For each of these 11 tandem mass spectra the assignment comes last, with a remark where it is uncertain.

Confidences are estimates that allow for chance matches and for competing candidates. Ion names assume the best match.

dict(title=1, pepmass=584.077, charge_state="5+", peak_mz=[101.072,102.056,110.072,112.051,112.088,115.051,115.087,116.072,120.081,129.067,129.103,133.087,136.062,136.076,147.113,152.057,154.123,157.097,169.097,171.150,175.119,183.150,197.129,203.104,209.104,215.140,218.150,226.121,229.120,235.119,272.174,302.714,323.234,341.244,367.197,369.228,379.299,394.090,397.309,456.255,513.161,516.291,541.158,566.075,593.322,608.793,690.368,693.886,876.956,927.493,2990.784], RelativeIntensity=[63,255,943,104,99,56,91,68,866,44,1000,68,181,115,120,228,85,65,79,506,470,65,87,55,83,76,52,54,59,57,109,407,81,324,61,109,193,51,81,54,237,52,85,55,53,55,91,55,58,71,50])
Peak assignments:
Q immonium	101.07
H immonium	110.07
R-NH3 immonium	112.09
F immonium	120.08
y1	175.12
y2	272.17
y3	369.23
y4	516.29
y6	690.37
y12++	693.89
y16++	876.96
y17++	927.49
Match: S(ph)NSSQHVNGATGTAHDRKPSLSSFPPR at M+1
Certainty: 60%
Other candidates: SNSS(ph)QHVNGATGTAHDRKPSLSSFPPR at M+1, probability 10%; SNS(ph)SQHVNGATGTAHDRKPSLSSFPPR at M+1, probability 10%; S(ph)NSSQHVN(deam)GATGTAHDRKPSLSSFPPR, probability 5%
Source protein: MesA protein (NCU00172, Q7RXB5)

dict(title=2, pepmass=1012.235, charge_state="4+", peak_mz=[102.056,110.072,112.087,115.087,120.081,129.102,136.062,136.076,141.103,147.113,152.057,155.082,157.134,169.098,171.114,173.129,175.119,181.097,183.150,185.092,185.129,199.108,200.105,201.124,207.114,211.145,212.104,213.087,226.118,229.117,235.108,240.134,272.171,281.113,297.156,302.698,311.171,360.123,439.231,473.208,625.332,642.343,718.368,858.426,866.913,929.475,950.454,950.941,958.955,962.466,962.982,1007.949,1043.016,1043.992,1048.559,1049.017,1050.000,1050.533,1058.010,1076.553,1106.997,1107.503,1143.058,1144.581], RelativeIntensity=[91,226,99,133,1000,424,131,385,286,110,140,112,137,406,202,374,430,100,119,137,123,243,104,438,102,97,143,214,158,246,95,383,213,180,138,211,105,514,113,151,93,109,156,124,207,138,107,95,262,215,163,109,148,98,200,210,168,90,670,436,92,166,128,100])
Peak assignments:
R-NH3 immonium	112.09
F immonium	120.08
Y immonium	136.08
a2	157.13
y1	175.12
b2	185.13
internal-PDM(ox)	360.12
internal-PDM(ox)L	473.21
y18-H3PO4++	866.91
y20-H3PO4++	958.96
y20++	1007.95
a9	1048.56
y22-H3PO4++	1058.01
b9	1076.55
y22++	1107.00
y22++ isotope	1107.50
y24-H3PO4++	1143.06
Match: ALYVRDPNFPDM(ox)LLGLPTPSPGFVGASMGRPSSS(ph)GSNR at M+2
Certainty: 15%
Other candidates: ALYVRDPNFPDM(ox)LLGLPTPSPGFVGASMGRPSS(ph)SGSNR at M+2, probability 10%; ALYVRDPNFPDM(ox)LLGLPTPSPGFVGASMGRPS(ph)SSGSNR at M+2, probability 10%; ALYVRDPNFPDM(ox)LLGLPTPSPGFVGAS(ph)MGRPSSSGSNR at M+2, probability 10%

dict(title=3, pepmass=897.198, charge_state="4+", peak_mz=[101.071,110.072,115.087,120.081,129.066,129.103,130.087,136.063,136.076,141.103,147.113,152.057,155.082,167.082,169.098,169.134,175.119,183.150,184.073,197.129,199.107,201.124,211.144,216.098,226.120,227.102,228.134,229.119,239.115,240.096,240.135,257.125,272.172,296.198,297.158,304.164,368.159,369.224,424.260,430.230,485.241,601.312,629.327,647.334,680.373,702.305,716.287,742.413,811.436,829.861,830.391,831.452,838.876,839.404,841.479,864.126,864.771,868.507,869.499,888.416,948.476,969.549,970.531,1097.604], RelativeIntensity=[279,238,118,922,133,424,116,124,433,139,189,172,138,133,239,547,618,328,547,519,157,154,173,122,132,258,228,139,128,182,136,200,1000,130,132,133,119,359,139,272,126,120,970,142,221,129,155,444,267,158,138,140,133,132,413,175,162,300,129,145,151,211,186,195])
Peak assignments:
Q immonium	101.07
H immonium	110.07
F immonium	120.08
y1	175.12
internal-VGA	228.13
a2	239.12
internal-AAP	240.14
internal-PVV	296.20
y2	304.16
internal-PVVQ	424.26
y5	629.33
b12-H2O++	716.29
y6	742.41
b15-H2O++	829.86
b15++	838.88
b16-H3PO4++	839.40
y7	841.48
b16++	888.42
b26+++	948.48
y8	969.55
y9	1097.60
Match: EHS(ph)LSQARS(ph)PPVVGAVFAAPVVQQQVIPEVER at M+1
Certainty: 50%
Other candidates: EHSLS(ph)QARS(ph)PPVVGAVFAAPVVQQQVIPEVER at M+1, probability 20%; EHS(ph)LS(ph)QARSPPVVGAVFAAPVVQQQVIPEVER at M+1, probability 15%
Source protein: non-specific serine/threonine protein kinase (stk-38, Q7SBC1)

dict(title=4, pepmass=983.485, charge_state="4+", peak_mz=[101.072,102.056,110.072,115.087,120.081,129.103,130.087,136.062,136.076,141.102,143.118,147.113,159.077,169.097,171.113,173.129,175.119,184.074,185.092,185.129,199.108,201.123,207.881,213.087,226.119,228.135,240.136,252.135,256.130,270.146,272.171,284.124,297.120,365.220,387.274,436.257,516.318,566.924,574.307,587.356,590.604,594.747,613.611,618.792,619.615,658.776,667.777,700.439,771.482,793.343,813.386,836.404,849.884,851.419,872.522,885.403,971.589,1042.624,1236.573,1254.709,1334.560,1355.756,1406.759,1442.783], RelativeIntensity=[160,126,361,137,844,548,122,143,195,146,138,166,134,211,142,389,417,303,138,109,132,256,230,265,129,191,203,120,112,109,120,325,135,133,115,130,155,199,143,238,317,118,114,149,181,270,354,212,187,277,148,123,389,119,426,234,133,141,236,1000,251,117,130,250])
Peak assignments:
Q immonium	101.07
E immonium	102.06
H immonium	110.07
internal-GI-CO	143.12
internal-AS	159.08
internal-GI	171.11
internal-SL-CO	173.13
y1	175.12
internal-PD-CO	185.09
internal-IA	185.13
internal-TP	199.11
internal-SL	201.12
internal-PD	213.09
internal-QP	226.12
internal-PPG	252.14
internal-PDA	284.12
internal-PPGI	365.22
y3	387.27
internal-PPGIA	436.26
y4	516.32
b16+++	566.92
y5	587.36
b17+++	590.60
b11-H2O++	594.75
b12-H3PO4++	618.79
b18+++	619.62
b12-H2O++	658.78
b12++	667.78
y6	700.44
y7	771.48
b15++	793.34
b8-H3PO4	813.39
b17-H3PO4++	836.40
b16++	849.88
y8	872.52
b17++	885.40
y9	971.59
y10	1042.62
b12-H3PO4	1236.57
y12	1254.71
b12	1334.56
y13	1355.76
y14	1442.78
Match: RTASNS(ph)VDHASQPPGIASSSAVSSLSTPDAVTALAEVLR at M+1
Certainty: 35%
Other candidates: RTAS(ph)NSVDHASQPPGIASSSAVSSLSTPDAVTALAEVLR at M+1, probability 35%; RT(ph)ASNSVDHASQPPGIASSSAVSSLSTPDAVTALAEVLR at M+1, probability 20%
Source protein: Myb/SANT-like domain-containing protein (NCU04954, Q7S3R3)

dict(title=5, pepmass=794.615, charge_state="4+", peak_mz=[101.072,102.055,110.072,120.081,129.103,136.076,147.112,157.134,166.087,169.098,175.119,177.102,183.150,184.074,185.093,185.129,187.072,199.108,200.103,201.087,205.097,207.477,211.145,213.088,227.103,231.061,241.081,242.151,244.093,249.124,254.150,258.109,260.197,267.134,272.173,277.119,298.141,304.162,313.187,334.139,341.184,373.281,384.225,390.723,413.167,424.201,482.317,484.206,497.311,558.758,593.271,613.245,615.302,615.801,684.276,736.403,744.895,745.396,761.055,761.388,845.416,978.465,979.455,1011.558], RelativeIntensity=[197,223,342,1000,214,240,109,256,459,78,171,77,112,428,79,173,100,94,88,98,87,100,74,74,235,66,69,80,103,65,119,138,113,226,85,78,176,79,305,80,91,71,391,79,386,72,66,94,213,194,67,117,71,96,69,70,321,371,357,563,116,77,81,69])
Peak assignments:
Q immonium	101.07
E immonium	102.06
F immonium	120.08
Y immonium	136.08
a2	157.13
y1	166.09
b2	185.13
y2-H2O	249.12
internal-ADA	258.11
y2	267.13
internal-PEA	298.14
b3	313.19
internal-EGF	334.14
b4	384.23
internal-PEAD	413.17
internal-PEADA	484.21
b5	497.31
internal-PEADAE	613.25
Match: AIQAILYSTEEGFEIPEADAEAADDQETF at M+2
Certainty: 60%

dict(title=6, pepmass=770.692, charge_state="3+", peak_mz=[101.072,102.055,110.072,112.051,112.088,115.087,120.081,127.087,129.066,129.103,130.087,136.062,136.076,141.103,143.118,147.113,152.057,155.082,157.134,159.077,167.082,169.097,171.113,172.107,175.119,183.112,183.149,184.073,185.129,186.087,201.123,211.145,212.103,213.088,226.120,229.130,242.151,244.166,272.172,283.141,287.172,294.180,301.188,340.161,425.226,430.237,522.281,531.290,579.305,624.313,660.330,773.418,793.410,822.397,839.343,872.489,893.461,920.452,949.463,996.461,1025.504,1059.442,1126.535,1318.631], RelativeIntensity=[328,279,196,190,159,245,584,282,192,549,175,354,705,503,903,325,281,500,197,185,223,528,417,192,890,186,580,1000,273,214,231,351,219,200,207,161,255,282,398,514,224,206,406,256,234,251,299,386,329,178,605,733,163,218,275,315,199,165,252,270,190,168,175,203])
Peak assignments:
Q immonium	101.07
R-NH3 immonium	112.09
F immonium	120.08
y1	175.12
b3-H2O	184.07
b10-NH3	793.41
y8	822.40
b11-H3PO4	893.46
y19-H3PO4++	920.45
y10	996.46
y23++	1126.54
y13	1318.63
Match: GSGIGPGARGT(ph)PPQSSGGPFTGMR at M+1
Certainty: 80%

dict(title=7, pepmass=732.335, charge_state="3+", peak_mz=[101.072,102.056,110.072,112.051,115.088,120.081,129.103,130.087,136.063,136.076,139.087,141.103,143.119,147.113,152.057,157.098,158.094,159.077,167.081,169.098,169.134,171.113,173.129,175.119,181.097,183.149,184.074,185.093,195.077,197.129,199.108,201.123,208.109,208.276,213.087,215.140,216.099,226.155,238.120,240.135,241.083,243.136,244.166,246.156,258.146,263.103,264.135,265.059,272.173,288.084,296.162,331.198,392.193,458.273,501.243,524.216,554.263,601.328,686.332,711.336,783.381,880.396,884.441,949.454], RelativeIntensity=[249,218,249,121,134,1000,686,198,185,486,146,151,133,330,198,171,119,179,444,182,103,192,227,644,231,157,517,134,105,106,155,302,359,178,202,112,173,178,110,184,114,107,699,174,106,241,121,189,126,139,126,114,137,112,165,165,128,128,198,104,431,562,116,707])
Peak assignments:
Q immonium	101.07
F immonium	120.08
Y immonium	136.08
y1-NH3	158.09
y1	175.12
internal-GTG	216.10
b2	263.10
y6++	392.19
y3	501.24
y8++	524.22
y5	686.33
y6	783.38
y8-H3PO4	949.45
Match: FDLSPTGTGSALPS(ph)PGQYYR at M+1
Certainty: 60%

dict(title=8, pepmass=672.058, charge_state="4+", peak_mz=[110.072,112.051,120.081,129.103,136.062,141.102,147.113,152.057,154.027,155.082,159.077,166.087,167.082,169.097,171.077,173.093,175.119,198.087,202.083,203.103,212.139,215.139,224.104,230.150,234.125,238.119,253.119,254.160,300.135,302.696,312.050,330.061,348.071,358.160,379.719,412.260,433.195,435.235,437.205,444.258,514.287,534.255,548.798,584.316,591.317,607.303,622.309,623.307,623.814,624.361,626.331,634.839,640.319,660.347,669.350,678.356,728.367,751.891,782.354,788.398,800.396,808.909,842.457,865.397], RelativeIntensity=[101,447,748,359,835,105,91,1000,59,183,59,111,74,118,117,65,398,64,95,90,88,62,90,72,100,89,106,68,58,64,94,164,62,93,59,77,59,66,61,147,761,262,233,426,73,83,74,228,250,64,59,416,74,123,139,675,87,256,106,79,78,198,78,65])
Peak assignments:
F immonium	120.08
internal-PA-CO	141.10
internal-TA-H2O	155.08
internal-SA	159.08
internal-PA	169.10
internal-TA	173.09
y1	175.12
internal-SN	202.08
b2-H2O	212.14
b2	230.15
internal-RP	254.16
y7++	379.72
b4-H3PO4	412.26
b8-H2O++	433.20
y4	444.26
y10++	514.29
y15+++	534.26
y11-H3PO4++	548.80
y12-H3PO4++	584.32
y13-H3PO4++	634.84
y14-H3PO4++	678.36
y15-H3PO4++	751.89
b7	782.35
y16-H3PO4++	808.91
y8-NH3	842.46
Match: KTS(ph)ISANTSNFSTAS(ph)PATASRPATR at M+1
Certainty: 50%
Other candidates: KTSIS(ph)ANTSNFSTAS(ph)PATASRPATR at M+1, probability 35%; KTSISANT(ph)SNFSTAS(ph)PATASRPATR at M+1, probability 5%; KTSISANTS(ph)NFSTAS(ph)PATASRPATR at M+1, probability 5%
Source protein: GYF domain-containing protein (NCU09657, Q7S266)

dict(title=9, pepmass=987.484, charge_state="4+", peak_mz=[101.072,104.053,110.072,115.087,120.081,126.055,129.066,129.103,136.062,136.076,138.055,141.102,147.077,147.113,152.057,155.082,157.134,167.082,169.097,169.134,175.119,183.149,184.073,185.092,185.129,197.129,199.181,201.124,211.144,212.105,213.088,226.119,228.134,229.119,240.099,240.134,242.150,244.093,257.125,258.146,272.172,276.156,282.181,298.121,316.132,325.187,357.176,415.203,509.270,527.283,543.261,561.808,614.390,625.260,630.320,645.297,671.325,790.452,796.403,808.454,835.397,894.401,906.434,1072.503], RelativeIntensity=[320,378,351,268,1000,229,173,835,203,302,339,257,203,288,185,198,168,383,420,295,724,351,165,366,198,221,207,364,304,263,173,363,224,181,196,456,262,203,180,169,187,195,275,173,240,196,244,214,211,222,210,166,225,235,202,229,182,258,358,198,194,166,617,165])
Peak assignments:
Q immonium	101.07
M immonium	104.05
y1-H2O	129.10
y1	147.11
b4-NH3++	240.10
y2-H2O	258.15
y2	276.16
b5-H3PO4	527.28
y5	614.39
b5	625.26
b8-H3PO4	808.45
b7	835.40
b8	906.43
b10-H3PO4	1072.50
Match: KSS(ph)LEPLAPS(ph)MVQQLQDLQGLSLSSTSSATSPLKEK at M+1
Certainty: 20%
Other candidates: KS(ph)SLEPLAPS(ph)MVQQLQDLQGLSLSSTSSATSPLKEK at M+1, probability 5%; KSS(ph)LEPLAPSMVQQLQDLQGLSLSSTSSATS(ph)PLKEK at M+1, probability 5%; KSS(ph)LEPLAPSMVQQLQDLQGLS(ph)LSSTSSATSPLKEK at M+1, probability 5%

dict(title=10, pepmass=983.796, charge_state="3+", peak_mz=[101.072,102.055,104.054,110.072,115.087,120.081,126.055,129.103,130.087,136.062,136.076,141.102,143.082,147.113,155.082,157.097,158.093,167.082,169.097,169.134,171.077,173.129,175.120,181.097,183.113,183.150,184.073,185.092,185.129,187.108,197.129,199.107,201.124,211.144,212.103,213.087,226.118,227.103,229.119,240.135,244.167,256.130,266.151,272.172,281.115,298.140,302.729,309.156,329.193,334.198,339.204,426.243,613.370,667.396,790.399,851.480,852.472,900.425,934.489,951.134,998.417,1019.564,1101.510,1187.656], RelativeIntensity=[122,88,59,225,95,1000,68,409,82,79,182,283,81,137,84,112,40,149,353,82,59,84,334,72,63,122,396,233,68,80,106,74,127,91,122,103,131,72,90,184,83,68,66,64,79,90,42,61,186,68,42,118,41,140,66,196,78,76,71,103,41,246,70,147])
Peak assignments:
Q immonium	101.07
M immonium	104.05
F immonium	120.08
y1-NH3	158.09
y1	175.12
internal-APA	240.14
internal-APS	256.13
internal-PAP	266.15
y3	329.19
y6++	334.20
internal-PLQ	339.20
y8++	426.24
y6	667.40
y8	851.48
b8-H3PO4	900.43
y10	1019.56
y12	1187.66
Match: RNS(ph)MGMQLFSSLDVDPAPAPSPLQPGR at M+1
Certainty: 50%
Other candidates: RNSMGMQLFS(ph)SLDVDPAPAPSPLQPGR at M+1, probability 15%; RNSMGMQLFSS(ph)LDVDPAPAPSPLQPGR at M+1, probability 10%

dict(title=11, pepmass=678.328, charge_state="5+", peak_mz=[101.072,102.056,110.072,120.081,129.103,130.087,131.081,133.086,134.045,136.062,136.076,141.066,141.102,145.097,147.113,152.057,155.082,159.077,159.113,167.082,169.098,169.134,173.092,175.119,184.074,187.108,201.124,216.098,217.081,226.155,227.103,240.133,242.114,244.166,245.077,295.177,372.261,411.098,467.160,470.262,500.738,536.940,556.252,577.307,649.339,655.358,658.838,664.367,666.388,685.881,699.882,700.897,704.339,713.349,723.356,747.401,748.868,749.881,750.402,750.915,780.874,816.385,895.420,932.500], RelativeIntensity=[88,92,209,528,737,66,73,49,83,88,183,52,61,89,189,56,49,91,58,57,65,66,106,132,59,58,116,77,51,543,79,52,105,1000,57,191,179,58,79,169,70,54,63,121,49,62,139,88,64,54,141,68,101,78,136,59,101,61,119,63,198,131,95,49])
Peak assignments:
E immonium	102.06
y1-H2O	129.10
y1-NH3	130.09
internal-AS-CO	131.08
Y immonium	136.08
internal-AS-H2O	141.07
internal-PA-CO	141.10
a2	145.10
y1	147.11
b2-H2O	155.08
internal-AS	159.08
internal-PA	169.10
b2	173.09
internal-DE-CO	217.08
y2-H2O	226.16
b3-H3PO4	242.11
y2	244.17
internal-DE	245.08
y3	372.26
y4-NH3	470.26
y9++	577.31
y10++	658.84
b14-H3PO4++	664.37
b15-H3PO4++	699.88
b14-H2O++	704.34
b14++	713.35
y11++	723.36
y6	747.40
b15++	748.87
b16-H3PO4++	750.40
y12++	780.87
y13++	816.39
y15++	895.42
Match: TAS(ph)PKPAPPRPASSATGTADEYSYRPYDKPK at M+1
Certainty: 85%
Molecular formula: C146H225N40O51P | Bond coverage: 13 of 30 | Source protein: Uncharacterized protein (NCU00241, Q7RZX0)

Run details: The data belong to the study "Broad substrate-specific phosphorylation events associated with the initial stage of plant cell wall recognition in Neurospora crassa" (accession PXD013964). The sample analysed here came from Neurospora crassa. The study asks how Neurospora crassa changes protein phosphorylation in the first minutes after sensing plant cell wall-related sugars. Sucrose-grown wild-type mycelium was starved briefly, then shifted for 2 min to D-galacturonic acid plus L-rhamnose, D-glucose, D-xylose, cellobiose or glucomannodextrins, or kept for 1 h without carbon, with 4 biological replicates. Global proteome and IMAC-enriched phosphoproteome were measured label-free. Enzyme: trypsin. Instrument for these spectra: Q Exactive.